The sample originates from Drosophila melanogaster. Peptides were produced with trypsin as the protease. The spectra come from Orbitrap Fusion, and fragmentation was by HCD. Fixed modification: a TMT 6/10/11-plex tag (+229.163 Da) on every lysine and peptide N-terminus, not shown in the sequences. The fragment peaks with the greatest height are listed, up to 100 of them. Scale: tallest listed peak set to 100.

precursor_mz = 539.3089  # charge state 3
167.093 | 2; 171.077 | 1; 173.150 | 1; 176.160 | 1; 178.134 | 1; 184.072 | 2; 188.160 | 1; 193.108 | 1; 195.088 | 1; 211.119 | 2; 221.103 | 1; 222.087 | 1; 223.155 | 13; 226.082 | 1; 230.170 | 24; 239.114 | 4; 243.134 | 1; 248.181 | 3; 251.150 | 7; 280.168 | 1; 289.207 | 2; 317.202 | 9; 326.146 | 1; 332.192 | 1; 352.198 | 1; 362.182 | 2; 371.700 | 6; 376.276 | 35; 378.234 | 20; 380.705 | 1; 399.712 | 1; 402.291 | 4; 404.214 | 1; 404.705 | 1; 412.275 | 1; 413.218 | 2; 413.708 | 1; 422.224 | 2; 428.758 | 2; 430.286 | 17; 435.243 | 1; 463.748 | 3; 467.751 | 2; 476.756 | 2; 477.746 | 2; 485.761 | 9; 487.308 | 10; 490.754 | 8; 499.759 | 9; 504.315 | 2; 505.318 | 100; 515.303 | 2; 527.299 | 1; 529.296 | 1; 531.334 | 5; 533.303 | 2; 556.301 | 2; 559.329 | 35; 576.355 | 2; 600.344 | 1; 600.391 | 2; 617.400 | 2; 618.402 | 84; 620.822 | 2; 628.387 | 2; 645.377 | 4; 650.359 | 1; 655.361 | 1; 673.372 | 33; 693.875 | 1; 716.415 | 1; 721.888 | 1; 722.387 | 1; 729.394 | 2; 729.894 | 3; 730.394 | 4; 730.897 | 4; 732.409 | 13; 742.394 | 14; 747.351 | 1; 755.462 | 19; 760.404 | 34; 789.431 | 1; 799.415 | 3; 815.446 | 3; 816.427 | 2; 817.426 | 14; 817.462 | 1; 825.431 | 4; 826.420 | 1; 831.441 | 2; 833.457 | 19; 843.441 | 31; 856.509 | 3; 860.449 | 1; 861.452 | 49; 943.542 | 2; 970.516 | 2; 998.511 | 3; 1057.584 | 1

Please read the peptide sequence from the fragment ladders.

The neutral mass calculated from the precursor m/z 539.3089 and charge 3+ is 1614.905 Da.

The y series goes from the C-terminus, and its starting value is water plus a proton (19.018):
y1 376.276: +357.258 = K(+229.16)
y2 505.318: +129.042 = E
y3 618.402: +113.084 = L/I
y4 755.462: +137.060 = H
y5 856.509: +101.047 = T
y6 943.542: +87.033 = S
y7 1057.584: +114.042 = N
From the last y ion to the intact peptide (MH+): 558.33 = a gap of unknown composition

b series | from N-terminus | start H+ (1.007):
b1 317.202: +316.195 = S with the terminal +229.16
b2 430.286: +113.084 = L/I
b3 559.329: +129.043 = E
b4 673.372: +114.043 = N
b5 760.404: +87.032 = S
b6 861.452: +101.048 = T
b7 998.511: +137.059 = H
Gap from the last b ion to MH+ - H2O: 599.39 = a gap of unknown composition

The spectrum matches SLENSTHIEK, whose calculated mass is 1614.898 Da. The masses do not tell L from I, so that choice is not read from the ladders.

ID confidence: high
Ion assignments: TH-CO internal at 211.119; TH-H2O internal at 221.103; HI-CO internal at 223.155; tag ion at 230.170; TH internal at 239.114; LE internal at 243.134; HI internal at 251.150; a1 at 289.207; b1 at 317.202; STH internal at 326.146; THI internal at 352.198; y1 at 376.276; y4^2 at 378.234; a2 at 402.291; b2-H2O at 412.275; y5^2 at 428.758; b2 at 430.286; y2-H2O at 487.308; b7-H2O^2 at 490.754; b7^2 at 499.759; y2 at 505.318; y7^2 at 529.296; a3 at 531.334; precursor-H2O^3 at 533.303; b8^2 at 556.301; b3 at 559.329; y3-H2O at 600.391; y3 at 618.402; b9^2 at 620.822; a4 at 645.377; y9^2 at 650.359; b4-H2O at 655.361; b4 at 673.372; a5 at 732.409; b5-H2O at 742.394; y4 at 755.462; b5 at 760.404; a6 at 833.457; b6-H2O at 843.441; y5 at 856.509; b6 at 861.452; y6 at 943.542; a7 at 970.516; b7 at 998.511; y7 at 1057.584